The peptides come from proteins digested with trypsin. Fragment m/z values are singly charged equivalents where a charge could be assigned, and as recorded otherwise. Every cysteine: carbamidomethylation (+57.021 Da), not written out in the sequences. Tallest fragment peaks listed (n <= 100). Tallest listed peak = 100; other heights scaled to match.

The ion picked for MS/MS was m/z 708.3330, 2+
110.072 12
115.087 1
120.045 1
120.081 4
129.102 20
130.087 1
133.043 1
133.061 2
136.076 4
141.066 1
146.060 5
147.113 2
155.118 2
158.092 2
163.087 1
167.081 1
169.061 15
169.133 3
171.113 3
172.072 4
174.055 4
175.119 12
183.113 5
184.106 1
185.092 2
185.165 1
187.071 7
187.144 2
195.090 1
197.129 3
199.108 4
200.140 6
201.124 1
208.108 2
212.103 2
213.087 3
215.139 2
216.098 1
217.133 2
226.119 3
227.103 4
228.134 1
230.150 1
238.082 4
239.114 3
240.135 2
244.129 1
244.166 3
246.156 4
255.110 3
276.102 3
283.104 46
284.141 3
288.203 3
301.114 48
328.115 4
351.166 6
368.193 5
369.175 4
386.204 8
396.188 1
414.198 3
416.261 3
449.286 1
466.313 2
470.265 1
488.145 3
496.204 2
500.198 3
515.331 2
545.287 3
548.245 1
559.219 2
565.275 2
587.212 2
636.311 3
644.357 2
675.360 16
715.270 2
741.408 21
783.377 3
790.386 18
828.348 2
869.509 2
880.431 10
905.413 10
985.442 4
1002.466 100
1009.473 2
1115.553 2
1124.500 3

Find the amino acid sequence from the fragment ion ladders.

The neutral mass of the precursor (m/z 708.3330, 2+) is 1414.651 Da.

y ions, from the C-terminus, starting at water plus a proton (19.018):
y1 175.119: +156.101 = R
y2 288.203: +113.084 = L/I
y3 416.261: +128.058 = Q
y4 515.331: +99.070 = V
y5 675.360: +160.029 = C(+57.02)
y6 790.386: +115.026 = D
y7 905.413: +115.027 = D
y8 1002.466: +97.053 = P
y9 1115.553: +113.087 = L/I
Remaining mass between the last y ion and MH+: 300.11 = a gap that may be H + Y, or N + W (this step gives no order)

b series, read from the N-terminus, beginning at a proton (1.007):
b? 187.071: +186.064 = a gap that may be W, or A + D, or E + G (this step gives no order)
b? 301.114: +114.043 = N
b? 414.198: +113.084 = L/I

What the steps support is {186.064}NLPDDCVQLR; they leave the rest open. Each L may be isoleucine.

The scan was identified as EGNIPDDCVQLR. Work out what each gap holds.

EG accounts for the 186.064 gap (calc. 186.064).
Peptide mass: 1414.651 Da (calculated).

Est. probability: 0.99
Explained peaks:
175.119 y1
288.203 y2
416.261 y3
515.331 y4
675.360 y5
790.386 y6
905.413 y7
1002.466 y8
1115.553 y9
187.071 b2
301.114 b3
414.198 b4
158.092 y1-17
985.442 y8-17
169.061 b2-18
283.104 b3-18
396.188 b4-18
386.204 a4
172.072 int GN
185.092 int PD-28
200.140 int NI-28
213.087 int PD
228.134 int NI
328.115 int PDD
488.145 int PDDC
587.212 int PDDCV
715.270 int PDDCVQ
133.043 immonium C(cam)